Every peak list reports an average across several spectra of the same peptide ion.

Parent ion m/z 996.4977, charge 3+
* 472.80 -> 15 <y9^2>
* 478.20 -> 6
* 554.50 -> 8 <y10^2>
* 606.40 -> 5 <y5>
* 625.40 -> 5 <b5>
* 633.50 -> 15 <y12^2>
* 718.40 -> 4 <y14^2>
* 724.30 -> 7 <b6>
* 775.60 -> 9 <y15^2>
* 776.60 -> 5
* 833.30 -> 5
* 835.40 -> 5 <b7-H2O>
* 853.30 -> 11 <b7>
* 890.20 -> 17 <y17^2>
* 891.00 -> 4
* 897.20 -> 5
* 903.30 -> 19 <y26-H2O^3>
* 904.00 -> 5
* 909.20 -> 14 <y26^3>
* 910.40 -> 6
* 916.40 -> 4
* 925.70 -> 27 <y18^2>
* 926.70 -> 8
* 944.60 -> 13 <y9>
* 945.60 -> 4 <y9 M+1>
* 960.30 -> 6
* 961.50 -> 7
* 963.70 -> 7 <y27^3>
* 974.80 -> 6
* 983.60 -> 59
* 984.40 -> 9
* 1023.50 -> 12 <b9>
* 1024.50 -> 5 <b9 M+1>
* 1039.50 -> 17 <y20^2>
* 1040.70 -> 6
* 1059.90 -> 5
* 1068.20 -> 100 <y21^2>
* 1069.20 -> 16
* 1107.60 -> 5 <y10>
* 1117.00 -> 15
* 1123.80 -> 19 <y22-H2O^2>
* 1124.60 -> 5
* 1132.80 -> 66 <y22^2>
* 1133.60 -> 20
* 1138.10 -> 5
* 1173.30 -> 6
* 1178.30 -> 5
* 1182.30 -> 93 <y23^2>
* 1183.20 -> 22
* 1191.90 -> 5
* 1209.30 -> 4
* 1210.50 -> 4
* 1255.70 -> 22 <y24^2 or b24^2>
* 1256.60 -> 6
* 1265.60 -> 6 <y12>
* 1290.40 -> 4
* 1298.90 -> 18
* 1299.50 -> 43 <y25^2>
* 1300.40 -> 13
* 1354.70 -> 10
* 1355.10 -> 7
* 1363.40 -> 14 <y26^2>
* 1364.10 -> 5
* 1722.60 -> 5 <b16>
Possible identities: {"VYQSFVEGLDANDNGISAYPAGLKPSFK": 0.99}
Modifications: none
Elemental formula: C136H203N33O43
Calculated mass: 2986.4713 Da
Explained intensity: 65%
Backbone bonds with an ion: 16 of 27
From protein: MYG1 protein C694.04c (SPAC694.04c, Q9P7T6)
Order taken from the database: S4-F5, N12-D13, G15-I16, S17-A18, P20-L23, K24-K28

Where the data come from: Origin (species): Schizosaccharomyces pombe. The data were collected using CID fragmentation. Fragments were measured at unit resolution, so match them within 0.5 m/z.